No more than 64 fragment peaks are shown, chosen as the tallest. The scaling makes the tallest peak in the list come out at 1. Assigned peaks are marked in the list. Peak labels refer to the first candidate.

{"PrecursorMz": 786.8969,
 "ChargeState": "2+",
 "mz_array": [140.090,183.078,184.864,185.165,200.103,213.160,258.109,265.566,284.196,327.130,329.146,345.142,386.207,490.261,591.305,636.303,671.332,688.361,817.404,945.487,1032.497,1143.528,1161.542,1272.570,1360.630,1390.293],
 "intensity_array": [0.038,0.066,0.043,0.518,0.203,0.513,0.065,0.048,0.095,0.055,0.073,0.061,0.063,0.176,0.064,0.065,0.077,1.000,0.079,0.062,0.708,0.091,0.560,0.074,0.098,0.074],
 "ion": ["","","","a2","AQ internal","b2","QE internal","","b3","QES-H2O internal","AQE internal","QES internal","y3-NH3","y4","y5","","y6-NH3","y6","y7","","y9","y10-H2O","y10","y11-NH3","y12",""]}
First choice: VLAQESQEPTSQQK, probability 99%
Backbone bonds with an ion: 8 of 13
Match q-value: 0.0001
From protein: Nibrin (LOC113492170, A0A7E5VAK5)
Position in protein: 337-350
Order not shown by the fragments: V1-L2, S6-Q7, S11-K14

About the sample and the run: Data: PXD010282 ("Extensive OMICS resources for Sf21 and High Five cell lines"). Organisms in this study: Spodoptera frugiperda and Trichoplusia ni. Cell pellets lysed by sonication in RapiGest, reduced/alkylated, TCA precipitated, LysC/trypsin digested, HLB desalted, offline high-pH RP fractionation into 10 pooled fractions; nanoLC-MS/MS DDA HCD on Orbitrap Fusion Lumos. Experimental condition: strain: High Five; material: cells; extract: tryptic peptides, high pH reversed-phase prefractionated; method: MaxQuant Andromeda peak list, HCD FTMS. Protein digestion was performed with trypsin. Multiply charged fragments may be listed at their singly charged m/z, since the data were charge-deconvoluted.